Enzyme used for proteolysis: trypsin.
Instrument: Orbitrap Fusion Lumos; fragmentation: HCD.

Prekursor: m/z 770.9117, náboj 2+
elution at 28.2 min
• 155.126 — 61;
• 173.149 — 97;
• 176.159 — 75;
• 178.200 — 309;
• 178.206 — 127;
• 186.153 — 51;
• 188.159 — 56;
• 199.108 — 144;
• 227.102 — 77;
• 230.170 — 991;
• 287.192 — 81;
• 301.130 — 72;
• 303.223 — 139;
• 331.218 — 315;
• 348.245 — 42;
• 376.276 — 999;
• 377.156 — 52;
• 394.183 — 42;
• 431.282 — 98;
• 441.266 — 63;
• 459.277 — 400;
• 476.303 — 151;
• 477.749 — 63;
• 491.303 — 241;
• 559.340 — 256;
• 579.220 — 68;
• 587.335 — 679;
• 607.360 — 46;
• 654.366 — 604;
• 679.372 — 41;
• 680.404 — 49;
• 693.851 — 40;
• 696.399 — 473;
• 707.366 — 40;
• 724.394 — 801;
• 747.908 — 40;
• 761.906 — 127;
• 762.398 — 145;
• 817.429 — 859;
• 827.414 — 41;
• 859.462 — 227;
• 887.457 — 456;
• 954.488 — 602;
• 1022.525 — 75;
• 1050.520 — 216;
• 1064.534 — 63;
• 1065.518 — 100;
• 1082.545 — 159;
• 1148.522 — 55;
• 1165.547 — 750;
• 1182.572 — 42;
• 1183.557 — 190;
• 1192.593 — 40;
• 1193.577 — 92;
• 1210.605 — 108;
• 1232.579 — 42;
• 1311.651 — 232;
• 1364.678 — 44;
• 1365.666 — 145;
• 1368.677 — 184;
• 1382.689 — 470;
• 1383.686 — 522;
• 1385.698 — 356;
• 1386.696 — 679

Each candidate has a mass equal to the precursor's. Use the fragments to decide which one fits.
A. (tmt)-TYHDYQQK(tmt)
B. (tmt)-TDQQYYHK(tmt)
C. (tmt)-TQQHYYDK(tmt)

Answer C: (tmt)-TQQHYYDK(tmt). How many b and y ions match? 4 for A, 4 for B and 15 for C.

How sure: 0.99
Matched peaks: 376.276 -> y1; 491.303 -> y2; 654.366 -> y3; 817.429 -> y4; 954.488 -> y5; 477.749 -> y5^2; 1082.545 -> y6; 1210.605 -> y7; 331.218 -> b1; 459.277 -> b2; 587.335 -> b3; 724.394 -> b4; 887.457 -> b5; 1050.520 -> b6; 1165.547 -> b7; 1064.534 -> y6-18; 1065.518 -> y6-17; 1192.593 -> y7-18; 1193.577 -> y7-17; 441.266 -> b2-18; 707.366 -> b4-17; 1148.522 -> b7-17; 303.223 -> a1; 431.282 -> a2; 559.340 -> a3; 696.399 -> a4; 859.462 -> a5; 1022.525 -> a6; 761.906 -> precursor-18^2; 762.398 -> precursor-17^2; 301.130 -> internal-HY; 394.183 -> internal-QQH; 579.220 -> internal-HYYD; 230.170 -> tag ion